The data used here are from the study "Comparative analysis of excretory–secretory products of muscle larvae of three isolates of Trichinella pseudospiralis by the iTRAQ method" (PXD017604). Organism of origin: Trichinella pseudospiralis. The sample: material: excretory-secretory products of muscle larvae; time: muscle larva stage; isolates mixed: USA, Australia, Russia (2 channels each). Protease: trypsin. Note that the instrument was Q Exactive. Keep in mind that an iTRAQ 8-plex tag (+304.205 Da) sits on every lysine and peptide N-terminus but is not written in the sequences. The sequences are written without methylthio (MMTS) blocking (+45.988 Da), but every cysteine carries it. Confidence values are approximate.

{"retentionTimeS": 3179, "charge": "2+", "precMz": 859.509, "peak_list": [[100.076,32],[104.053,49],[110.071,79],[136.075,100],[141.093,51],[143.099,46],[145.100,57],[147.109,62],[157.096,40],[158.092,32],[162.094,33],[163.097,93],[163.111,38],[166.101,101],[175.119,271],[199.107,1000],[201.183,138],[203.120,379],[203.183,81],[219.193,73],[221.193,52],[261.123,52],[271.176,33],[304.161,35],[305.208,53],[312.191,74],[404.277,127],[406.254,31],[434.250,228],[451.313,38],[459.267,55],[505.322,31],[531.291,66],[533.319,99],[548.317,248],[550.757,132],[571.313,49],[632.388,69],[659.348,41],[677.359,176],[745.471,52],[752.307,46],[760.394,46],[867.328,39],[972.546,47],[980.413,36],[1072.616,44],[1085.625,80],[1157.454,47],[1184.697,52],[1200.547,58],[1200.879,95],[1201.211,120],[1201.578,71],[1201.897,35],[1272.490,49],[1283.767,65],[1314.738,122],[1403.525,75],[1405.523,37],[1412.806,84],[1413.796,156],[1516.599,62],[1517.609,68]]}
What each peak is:
175.119 → y1+
1072.616 → y11+
1314.738 → y13+
404.277 → b1+
158.092 → y1-NH3+
Call: VLEAVVLATGQGTR - tentative, 60%